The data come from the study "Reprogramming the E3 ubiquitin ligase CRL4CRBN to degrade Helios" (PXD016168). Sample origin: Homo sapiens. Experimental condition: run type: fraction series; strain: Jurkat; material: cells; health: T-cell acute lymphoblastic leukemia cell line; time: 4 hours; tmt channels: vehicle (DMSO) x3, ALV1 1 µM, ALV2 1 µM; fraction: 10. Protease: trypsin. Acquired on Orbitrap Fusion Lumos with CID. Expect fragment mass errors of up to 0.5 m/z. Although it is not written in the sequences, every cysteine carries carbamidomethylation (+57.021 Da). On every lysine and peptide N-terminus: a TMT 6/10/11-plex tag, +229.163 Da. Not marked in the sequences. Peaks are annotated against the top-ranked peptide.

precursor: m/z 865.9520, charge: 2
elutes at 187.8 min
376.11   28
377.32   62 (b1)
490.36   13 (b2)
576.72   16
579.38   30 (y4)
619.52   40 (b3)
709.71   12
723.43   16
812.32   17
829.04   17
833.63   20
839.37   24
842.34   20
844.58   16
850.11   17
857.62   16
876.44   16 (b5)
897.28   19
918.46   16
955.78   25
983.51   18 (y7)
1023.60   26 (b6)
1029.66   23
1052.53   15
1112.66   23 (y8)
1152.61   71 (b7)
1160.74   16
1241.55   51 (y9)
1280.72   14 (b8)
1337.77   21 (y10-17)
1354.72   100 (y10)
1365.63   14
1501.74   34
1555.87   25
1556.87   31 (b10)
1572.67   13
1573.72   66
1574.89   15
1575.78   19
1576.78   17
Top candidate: FIEEQFEQYLR, 0.99
Precursor error: +0.9 ppm; Share of listed intensity explained: 49%; Species: Homo sapiens; Order not fixed by the main ion series: Y9-L10